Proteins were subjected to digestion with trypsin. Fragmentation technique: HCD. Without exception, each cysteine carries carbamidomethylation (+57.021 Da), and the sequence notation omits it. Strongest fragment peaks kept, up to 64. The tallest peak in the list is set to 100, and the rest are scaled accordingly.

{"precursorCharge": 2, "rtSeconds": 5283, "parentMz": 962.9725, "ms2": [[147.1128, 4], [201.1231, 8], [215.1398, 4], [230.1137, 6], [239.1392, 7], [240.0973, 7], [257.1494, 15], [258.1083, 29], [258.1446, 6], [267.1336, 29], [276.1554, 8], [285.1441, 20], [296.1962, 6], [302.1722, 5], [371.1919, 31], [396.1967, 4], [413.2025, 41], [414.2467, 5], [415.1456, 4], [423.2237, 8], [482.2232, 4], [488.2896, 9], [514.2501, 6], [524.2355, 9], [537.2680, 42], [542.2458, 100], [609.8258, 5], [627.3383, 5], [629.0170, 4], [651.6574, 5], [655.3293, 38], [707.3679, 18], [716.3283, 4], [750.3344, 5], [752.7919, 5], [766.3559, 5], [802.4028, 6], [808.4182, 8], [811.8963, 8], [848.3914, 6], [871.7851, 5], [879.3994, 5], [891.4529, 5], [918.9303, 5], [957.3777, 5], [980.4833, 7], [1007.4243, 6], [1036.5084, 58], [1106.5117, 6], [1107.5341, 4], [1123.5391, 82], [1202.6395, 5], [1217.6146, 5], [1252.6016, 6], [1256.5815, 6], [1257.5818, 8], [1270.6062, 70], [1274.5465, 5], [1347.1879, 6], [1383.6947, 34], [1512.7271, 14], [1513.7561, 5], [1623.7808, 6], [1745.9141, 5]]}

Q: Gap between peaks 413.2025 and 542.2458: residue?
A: The gap amounts to 129.0433; the matching residue is glutamate (E) at residue mass 129.0426.

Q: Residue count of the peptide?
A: The peptide is 17 residues long.

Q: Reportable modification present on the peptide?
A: Yes, record acetylation on the N-terminus.

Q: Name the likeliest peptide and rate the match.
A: (ac)-LEQELFSGGNTGINFEK 99%

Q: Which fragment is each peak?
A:
147.1128  y1
230.1137  internal-EQ-CO
240.0973  internal-EQ-H2O
257.1494  a2
258.1083  internal-EQ
258.1446  y2-H2O
267.1336  b2-H2O
276.1554  y2
285.1441  b2
371.1919  internal-QEL
413.2025  b3
423.2237  y3
514.2501  a4
524.2355  b4-H2O
537.2680  y4
542.2458  b4
627.3383  a5
655.3293  b5
707.3679  y6
802.4028  b6
808.4182  y7
811.8963  y15-H2O²⁺
1036.5084  y10
1106.5117  y11-NH3
1123.5391  y11
1252.6016  y12-H2O
1257.5818  b12-H2O
1270.6062  y12
1383.6947  y13
1512.7271  y14

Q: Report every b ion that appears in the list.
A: b2, b3, b4, b5 and b6.

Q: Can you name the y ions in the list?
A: y1, y2, y3, y4, y6, y7, y10, y11, y12, y13 and y14.

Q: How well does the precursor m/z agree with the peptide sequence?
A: The deviation from the calculated m/z of 962.9680 is +4.7 ppm.

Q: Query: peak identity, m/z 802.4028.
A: m/z 802.4028 corresponds to b6, i.e. the first 6 residues (LEQELF), charge 1+.